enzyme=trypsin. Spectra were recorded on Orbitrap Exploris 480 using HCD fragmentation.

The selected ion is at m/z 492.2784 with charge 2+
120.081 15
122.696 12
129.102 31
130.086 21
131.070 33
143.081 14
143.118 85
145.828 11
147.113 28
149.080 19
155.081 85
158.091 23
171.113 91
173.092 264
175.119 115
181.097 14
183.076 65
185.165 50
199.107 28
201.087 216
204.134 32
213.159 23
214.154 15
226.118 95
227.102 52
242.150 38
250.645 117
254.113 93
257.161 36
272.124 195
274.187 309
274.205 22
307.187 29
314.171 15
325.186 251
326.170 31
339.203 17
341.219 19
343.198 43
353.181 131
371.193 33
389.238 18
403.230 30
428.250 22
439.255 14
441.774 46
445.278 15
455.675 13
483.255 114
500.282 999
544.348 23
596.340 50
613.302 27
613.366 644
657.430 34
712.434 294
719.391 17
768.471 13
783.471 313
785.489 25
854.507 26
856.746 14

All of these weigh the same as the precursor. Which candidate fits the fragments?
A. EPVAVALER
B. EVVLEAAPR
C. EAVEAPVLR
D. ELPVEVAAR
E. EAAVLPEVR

E - EAAVLPEVR. Totals of matched b and y ions: 4 for A, 2 for B, 4 for C, 3 for D and 13 for E.

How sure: confident
Peak annotations:
internal AA 143.081
internal AV-CO 143.118
y1-NH3 158.091
internal AV 171.113
a2 173.092
y1 175.119
b2-H2O 183.076
internal VL-CO 185.165
internal PE-CO 199.107
b2 201.087
internal VL 213.159
internal PE 227.102
internal AAV 242.150
y4++ 250.645
b3-H2O 254.113
y2-NH3 257.161
b3 272.124
y2 274.187
y5++ 307.187
internal PEV 326.170
a4 343.198
b4-H2O 353.181
b4 371.193
y3 403.230
internal VLPE 439.255
y4-NH3 483.255
y4 500.282
y5-NH3 596.340
y5 613.366
y6 712.434
y7 783.471
y8 854.507